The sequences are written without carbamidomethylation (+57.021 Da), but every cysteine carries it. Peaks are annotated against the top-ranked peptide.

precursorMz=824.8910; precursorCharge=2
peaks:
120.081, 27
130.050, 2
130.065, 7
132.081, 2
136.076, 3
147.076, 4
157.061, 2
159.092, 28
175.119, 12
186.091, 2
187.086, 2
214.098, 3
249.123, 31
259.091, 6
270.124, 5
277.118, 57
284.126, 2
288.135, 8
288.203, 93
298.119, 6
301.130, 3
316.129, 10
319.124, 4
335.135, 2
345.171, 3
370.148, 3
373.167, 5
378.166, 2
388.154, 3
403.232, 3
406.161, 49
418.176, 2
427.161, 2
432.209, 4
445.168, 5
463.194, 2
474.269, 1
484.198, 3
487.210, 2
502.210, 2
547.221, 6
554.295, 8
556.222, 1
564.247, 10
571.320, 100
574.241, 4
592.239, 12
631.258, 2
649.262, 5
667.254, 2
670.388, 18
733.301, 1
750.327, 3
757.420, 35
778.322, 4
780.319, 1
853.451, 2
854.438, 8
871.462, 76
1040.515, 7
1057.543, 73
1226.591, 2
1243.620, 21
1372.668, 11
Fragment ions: {"175.119": "y1", "288.203": "y2", "403.232": "y3", "474.269": "y4", "571.320": "y5", "670.388": "y6", "757.420": "y7", "871.462": "y8", "1057.543": "y9", "1243.620": "y10", "1372.668": "y11", "277.118": "b2", "406.161": "b3", "592.239": "b4", "778.322": "b5", "554.295": "y5-NH3", "853.451": "y8-H2O", "854.438": "y8-NH3", "1040.515": "y9-NH3", "1226.591": "y10-NH3", "388.154": "b3-H2O", "249.123": "a2", "378.166": "a3", "564.247": "a4", "750.327": "a5", "259.091": "int(EE)", "284.126": "int(PAD)", "288.135": "int(EW-CO)", "298.119": "int(EW-H2O)", "301.130": "int(WN)", "316.129": "int(EW)", "345.171": "int(WW-CO)", "373.167": "int(WW)", "427.161": "int(EEW-H2O)", "445.168": "int(EEW)", "484.198": "int(EWW-H2O)", "487.210": "int(WWN)", "502.210": "int(EWW)", "574.241": "int(WWNS)", "120.081": "Imm-F", "159.092": "Imm-W"}
Plausible peptides:
1. FEEWWNSVPADLR	very strong, 99%
Modified residues: none; Molecular formula: C77H105N19O22; Theoretical neutral mass: 1647.7682 Da; Precursor error: -0.4 ppm; Explained intensity: 92%; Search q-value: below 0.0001; Precursor neutral mass: 1647.767 Da

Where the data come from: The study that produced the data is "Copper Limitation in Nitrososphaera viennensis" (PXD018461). The sample was sourced from Nitrososphaera viennensis EN76. The proteins had been digested by trypsin. The experiment used Q Exactive Plus as its mass spectrometer. Multiply charged fragments may be listed at their singly charged m/z, since the data were charge-deconvoluted.